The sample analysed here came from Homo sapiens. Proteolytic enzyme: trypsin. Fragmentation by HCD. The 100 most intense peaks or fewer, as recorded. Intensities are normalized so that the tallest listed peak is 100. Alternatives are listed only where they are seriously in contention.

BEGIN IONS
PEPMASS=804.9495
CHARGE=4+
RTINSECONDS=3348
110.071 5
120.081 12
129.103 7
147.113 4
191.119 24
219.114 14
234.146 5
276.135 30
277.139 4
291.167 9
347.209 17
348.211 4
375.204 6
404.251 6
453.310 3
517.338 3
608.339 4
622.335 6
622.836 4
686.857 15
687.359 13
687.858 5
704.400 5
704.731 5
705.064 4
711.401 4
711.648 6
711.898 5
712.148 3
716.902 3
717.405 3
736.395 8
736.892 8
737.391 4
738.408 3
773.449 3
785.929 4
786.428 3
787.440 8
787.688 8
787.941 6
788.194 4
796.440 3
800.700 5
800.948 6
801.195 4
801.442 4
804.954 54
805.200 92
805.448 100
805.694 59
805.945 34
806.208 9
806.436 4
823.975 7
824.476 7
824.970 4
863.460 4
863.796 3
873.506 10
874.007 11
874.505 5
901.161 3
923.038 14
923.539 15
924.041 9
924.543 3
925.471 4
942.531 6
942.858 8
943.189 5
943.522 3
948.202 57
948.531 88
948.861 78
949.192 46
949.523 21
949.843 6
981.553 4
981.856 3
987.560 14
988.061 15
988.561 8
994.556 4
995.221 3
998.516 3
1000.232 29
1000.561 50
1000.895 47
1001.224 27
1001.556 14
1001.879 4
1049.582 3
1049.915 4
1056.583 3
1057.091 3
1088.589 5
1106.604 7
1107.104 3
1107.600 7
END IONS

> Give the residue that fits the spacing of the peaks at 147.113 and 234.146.
The interval measures 87.033 and matches serine (S), residue mass 87.032.

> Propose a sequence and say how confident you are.
AFGVPLRTYTHEVVTLWYRAPEILLGSK
Est. probability: 0.99

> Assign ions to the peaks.
m/z 110.071: immonium H
m/z 120.081: immonium F
m/z 129.103: y1-H2O
m/z 147.113: y1
m/z 191.119: a2
m/z 219.114: b2
m/z 234.146: y2
m/z 276.135: b3
m/z 277.139: b3 13C
m/z 291.167: y3
m/z 347.209: a4
m/z 348.211: a4 13C
m/z 375.204: b4
m/z 404.251: y4
m/z 517.338: y5
m/z 622.335: b11^2
m/z 622.836: b11^2 13C
m/z 686.857: b12^2
m/z 687.359: b12^2 13C
m/z 687.858: b12^2 13C2
m/z 704.400: y18^3
m/z 704.731: y18^3 13C
m/z 705.064: y18^3 13C2
m/z 716.902: y12^2
m/z 717.405: y12^2 13C
m/z 736.395: b13^2
m/z 736.892: b13^2 13C
m/z 737.391: b13^2 13C2
m/z 773.449: y13^2
m/z 785.929: b14^2
m/z 786.428: b14^2 13C
m/z 800.700: p-NH3^4
m/z 800.948: p-NH3^4 13C
m/z 801.195: p-NH3^4 13C2
m/z 801.442: p-NH3^4 13C3
m/z 804.954: p^4
m/z 805.200: p^4 13C
m/z 805.448: p^4 13C2
m/z 805.694: p^4 13C3
m/z 823.975: y14^2
m/z 824.476: y14^2 13C
m/z 824.970: y14^2 13C2
m/z 873.506: y15^2
m/z 874.007: y15^2 13C
m/z 874.505: y15^2 13C2
m/z 923.038: y16^2
m/z 923.539: y16^2 13C
m/z 924.041: y16^2 13C2
m/z 924.543: y16^2 13C3
m/z 948.202: y24^3
m/z 948.531: y24^3 13C
m/z 948.861: y24^3 13C2
m/z 949.192: y24^3 13C3
m/z 987.560: y17^2
m/z 988.061: y17^2 13C
m/z 988.561: y17^2 13C2
m/z 995.221: b26^3
m/z 1000.232: y26^3
m/z 1000.561: y26^3 13C
m/z 1000.895: y26^3 13C2
m/z 1001.224: y26^3 13C3
m/z 1088.589: b10-H2O
m/z 1106.604: b10
m/z 1107.600: b10 13C

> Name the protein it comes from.
Cyclin-dependent kinase 3 (CDK3, Q00526), residues 151 to 178.

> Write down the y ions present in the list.
y1, y2, y3, y4, y5, y12, y13, y14, y15, y16, y17, y18, y24 and y26.